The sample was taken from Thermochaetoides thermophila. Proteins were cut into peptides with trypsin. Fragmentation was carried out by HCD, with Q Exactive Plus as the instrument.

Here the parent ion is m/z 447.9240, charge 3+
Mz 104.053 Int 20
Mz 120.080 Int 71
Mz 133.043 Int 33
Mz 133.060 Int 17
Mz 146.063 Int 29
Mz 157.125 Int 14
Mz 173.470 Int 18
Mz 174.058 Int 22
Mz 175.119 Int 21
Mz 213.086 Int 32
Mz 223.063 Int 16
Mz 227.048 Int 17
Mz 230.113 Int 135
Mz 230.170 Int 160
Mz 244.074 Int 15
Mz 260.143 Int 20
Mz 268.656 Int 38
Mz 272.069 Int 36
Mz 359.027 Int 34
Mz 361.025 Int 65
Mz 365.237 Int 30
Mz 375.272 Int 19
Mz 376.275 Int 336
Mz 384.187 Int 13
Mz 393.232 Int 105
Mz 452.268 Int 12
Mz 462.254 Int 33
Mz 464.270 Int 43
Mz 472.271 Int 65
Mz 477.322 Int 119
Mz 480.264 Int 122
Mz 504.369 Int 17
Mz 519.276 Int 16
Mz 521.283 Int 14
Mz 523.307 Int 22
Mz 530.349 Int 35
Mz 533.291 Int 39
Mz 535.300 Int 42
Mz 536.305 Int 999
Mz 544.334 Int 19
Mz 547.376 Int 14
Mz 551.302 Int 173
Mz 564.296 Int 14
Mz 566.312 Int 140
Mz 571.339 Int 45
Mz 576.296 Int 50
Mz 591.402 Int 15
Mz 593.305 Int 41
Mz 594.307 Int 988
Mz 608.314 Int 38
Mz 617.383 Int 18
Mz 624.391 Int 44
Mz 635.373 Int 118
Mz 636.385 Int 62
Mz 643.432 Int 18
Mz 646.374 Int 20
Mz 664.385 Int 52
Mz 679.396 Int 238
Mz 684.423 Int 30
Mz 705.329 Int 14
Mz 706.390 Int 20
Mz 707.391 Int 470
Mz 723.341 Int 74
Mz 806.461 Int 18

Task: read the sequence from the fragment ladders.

The uncharged mass of the precursor at m/z 447.9240 (3+) is 1340.750 Da.

y series, read from the C-terminus, beginning at water plus a proton (19.018):
y1 376.275: +357.257 = K(+229.16)
y2 536.305: +160.030 = C(+57.02)
y3 635.373: +99.068 = V
Difference between MH+ and the last y ion: 706.38 = an unread stretch

b ions read from the N-terminal end; the starting point is a proton (1.007):
b1 393.232: +392.225 = Y with the terminal +229.16
b2 480.264: +87.032 = S
b3 594.307: +114.043 = N
b4 707.391: +113.084 = L/I
b5 806.461: +99.070 = V
Difference between MH+ less water and the last b ion: 517.29 = a mass that would fit C(+57.02) + K(+229.16)

The peptide comes out as (+229.16)-YSNLVC(+57.02)K(+229.16), calculated mass 1340.753 Da. Caveat: nothing in these steps tells L from I.

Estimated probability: 99%
Assignments:
536.305: y2
594.307: b3
707.391: b4
376.275: y1
679.396: a4
230.170: tag ion
566.312: a3
480.264: b2
635.373: y3
393.232: b1
576.296: b3-H2O
268.656: y2^2
462.254: b2-H2O
133.043: imm C(cam)
365.237: a1
260.143: y2-NH3^2
806.461: b5
519.276: y2-NH3
452.268: a2